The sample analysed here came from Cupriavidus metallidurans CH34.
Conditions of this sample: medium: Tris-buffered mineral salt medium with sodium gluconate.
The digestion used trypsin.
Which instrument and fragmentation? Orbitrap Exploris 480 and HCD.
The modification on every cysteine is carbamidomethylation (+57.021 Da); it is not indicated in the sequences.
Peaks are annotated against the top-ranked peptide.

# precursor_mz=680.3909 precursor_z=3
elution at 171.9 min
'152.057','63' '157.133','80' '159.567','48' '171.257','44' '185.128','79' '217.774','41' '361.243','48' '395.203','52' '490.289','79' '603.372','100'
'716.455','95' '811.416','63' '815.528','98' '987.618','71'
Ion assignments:
* 157.13 = a2
* 185.13 = b2
* 361.24 = y3
* 395.20 = int GSLH
* 490.29 = y4
* 603.37 = y5
* 716.46 = y6
* 811.42 = b8
* 815.53 = y7
* 987.62 = y9
Likeliest peptide: IAGSLHMTIQTAVLIETLK
Chance of being right: 0.90
Molecular formula: C91H159N23O27S
Theoretical neutral mass: 2038.1496 Da
Mass error: +0.6 ppm
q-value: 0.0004
Protein match: Adenosylhomocysteinase (ahcY, Q1LS20)
Residues: 54-72
Measured neutral mass: 2038.151 Da